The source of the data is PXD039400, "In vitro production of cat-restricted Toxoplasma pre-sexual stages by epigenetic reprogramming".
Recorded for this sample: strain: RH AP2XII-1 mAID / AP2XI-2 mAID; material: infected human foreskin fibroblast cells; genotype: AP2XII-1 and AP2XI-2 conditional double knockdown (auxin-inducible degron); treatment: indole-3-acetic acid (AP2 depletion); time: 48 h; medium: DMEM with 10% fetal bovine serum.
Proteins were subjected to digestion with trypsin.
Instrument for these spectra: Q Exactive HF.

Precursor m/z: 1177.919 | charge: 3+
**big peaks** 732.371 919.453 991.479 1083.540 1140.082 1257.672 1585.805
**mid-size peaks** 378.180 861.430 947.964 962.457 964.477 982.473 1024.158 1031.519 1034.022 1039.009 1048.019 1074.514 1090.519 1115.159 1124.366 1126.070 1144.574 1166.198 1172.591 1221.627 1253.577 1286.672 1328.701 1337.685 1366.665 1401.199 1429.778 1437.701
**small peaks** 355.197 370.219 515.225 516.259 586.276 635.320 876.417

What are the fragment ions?
378.180 -> y3, 635.320 -> y6, 732.371 -> y7, 962.457 -> y9, 1090.519 -> y10, 1253.577 -> y11, 1366.665 -> y12, 1437.701 -> y13, 370.219 -> b4, 1031.519 -> b10, 516.259 -> b10²⁺, 1257.672 -> b12, 1328.701 -> b13, 1585.805 -> b16, 919.453 -> b18²⁺, 947.964 -> b19²⁺, 991.479 -> b20²⁺, 1048.019 -> b21²⁺, 1083.540 -> b22²⁺, 1140.082 -> b23²⁺, 1221.627 -> b24²⁺, 982.473 -> b20-H2O²⁺, 1039.009 -> b21-H2O²⁺, 355.197 -> int PSGI, 515.225 -> int PSGIC[Carbamidomethyl]

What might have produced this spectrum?
- GGVRPFGLSC[Carbamidomethyl]LIAGAEHDGSIALYQTEPSGIC[Carbamidomethyl]AK - very strong